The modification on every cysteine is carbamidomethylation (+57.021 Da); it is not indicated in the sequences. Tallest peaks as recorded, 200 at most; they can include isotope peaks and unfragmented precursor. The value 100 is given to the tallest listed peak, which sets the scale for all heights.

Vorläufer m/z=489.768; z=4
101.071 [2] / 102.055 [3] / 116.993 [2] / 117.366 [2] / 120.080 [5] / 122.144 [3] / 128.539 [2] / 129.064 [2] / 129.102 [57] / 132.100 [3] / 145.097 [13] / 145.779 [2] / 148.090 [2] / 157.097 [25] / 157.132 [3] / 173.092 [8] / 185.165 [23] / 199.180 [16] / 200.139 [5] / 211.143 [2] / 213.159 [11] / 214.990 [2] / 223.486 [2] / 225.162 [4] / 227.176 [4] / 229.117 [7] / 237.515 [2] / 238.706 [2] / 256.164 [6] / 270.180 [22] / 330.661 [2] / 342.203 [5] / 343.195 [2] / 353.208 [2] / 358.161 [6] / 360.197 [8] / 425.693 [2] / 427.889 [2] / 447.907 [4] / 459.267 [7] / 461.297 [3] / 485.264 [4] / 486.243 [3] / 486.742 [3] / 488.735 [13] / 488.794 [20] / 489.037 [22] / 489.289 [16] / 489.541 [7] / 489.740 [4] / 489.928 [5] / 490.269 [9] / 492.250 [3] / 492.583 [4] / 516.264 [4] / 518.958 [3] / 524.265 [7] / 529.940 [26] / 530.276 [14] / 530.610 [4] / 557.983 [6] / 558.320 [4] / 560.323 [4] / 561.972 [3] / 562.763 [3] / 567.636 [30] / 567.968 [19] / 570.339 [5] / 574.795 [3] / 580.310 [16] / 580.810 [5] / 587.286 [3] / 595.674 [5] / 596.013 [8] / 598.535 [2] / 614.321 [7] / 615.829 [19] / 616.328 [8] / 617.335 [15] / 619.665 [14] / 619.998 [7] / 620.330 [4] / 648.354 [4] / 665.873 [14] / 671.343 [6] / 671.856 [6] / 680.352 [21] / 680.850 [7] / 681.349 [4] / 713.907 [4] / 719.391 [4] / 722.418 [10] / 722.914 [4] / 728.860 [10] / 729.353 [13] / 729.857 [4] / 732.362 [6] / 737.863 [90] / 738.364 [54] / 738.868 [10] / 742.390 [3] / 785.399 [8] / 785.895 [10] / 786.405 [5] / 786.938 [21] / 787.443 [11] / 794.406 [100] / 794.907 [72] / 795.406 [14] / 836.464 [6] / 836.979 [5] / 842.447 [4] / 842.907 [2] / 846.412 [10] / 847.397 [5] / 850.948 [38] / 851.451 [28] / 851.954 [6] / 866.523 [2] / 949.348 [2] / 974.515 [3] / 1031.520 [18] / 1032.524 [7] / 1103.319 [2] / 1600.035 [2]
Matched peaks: imm Q at 101.071, imm E at 102.055, a2 at 129.102, b2 at 157.097, int(VI-CO) at 185.165, int(IL-CO) at 199.180, int(AK) at 200.139, int(VI) at 213.159, int(IL) at 227.176, int(LD) at 229.117, b3 at 256.164, int(GVI) at 270.180, int(ILD) at 342.203, int(LDE) at 358.161, y3 at 360.197, y4 at 459.267, precursor-H2O++++ at 485.264, y14+++ at 492.250, y14+++ iso1 at 492.583, y10++ at 516.264, y15+++ at 529.940, y15+++ iso1 at 530.276, y15+++ iso2 at 530.610, y16+++ at 567.636, y16+++ iso1 at 567.968, y11++ at 580.310, y11++ iso1 at 580.810, y12++ at 615.829, y12++ iso1 at 616.328, y6 at 617.335, y18+++ at 619.665, y18+++ iso1 at 619.998, y18+++ iso2 at 620.330, y13-H2O++ at 671.343, y13++ at 680.352, y13++ iso1 at 680.850, y13++ iso2 at 681.349, y14-H2O++ at 728.860, y14-NH3++ at 729.353, y14-NH3++ iso1 at 729.857, y7 at 732.362, y14++ at 737.863, y14++ iso1 at 738.364, y14++ iso2 at 738.868, y15-H2O++ at 785.399, y15-NH3++ at 785.895, y15++ at 794.406, y15++ iso1 at 794.907, y15++ iso2 at 795.406, y8 at 846.412, y16++ at 850.948, y16++ iso1 at 851.451, y16++ iso2 at 851.954, y10 at 1031.520, y10 iso1 at 1032.524
Rank 1: VGVILDEAKGKNDGTVQGR (near certain)
Elemental formula: C82H142N26O29
Explained intensity: 72%
Bond coverage: 14 of 18
Protein match: Dynactin subunit 1 (DCTN1, Q14203)
Protein positions: 58-76
Species: Homo sapiens
Neutral mass: 1955.043 Da
Stretches of unproven order: G10-K11, G14-T15, Q17-R19

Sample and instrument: The origin of the sample is Homo sapiens. Fragmentation by HCD.